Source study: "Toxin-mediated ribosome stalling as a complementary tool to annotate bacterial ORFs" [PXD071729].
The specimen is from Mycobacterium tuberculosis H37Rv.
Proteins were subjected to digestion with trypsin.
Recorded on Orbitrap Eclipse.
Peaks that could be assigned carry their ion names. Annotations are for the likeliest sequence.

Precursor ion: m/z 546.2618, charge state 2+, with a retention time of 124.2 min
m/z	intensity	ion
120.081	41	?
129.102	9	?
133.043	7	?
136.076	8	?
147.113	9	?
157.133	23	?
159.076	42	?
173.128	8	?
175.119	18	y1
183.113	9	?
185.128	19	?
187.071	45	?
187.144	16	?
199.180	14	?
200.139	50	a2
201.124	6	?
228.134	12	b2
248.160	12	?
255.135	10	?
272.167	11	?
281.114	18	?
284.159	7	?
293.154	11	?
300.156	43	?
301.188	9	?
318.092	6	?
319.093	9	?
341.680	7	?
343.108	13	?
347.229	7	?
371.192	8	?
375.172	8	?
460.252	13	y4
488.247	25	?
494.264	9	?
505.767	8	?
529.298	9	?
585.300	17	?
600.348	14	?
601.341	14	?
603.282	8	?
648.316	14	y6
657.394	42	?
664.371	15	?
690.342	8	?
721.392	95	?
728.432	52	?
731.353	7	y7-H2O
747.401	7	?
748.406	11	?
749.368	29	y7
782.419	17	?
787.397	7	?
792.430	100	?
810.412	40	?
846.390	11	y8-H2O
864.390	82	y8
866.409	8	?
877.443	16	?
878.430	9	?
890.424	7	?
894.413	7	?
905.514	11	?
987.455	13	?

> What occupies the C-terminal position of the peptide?
It is arginine (R).

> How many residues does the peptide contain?
10 residues in total.

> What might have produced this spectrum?
NIDTGMGVER (0.99)
Likely interfering peptide: DALAGGLM(+15.99)VTK/2 at m/z 546.29, with 147.11 (y1), 187.07 (b2), 248.16 (y2), 300.16 (b3), 347.23 (y3), 371.19 (b4), 494.26 (y4), 664.37 (y6), 721.39 (y7), 792.43 (y8), 905.51 (y9)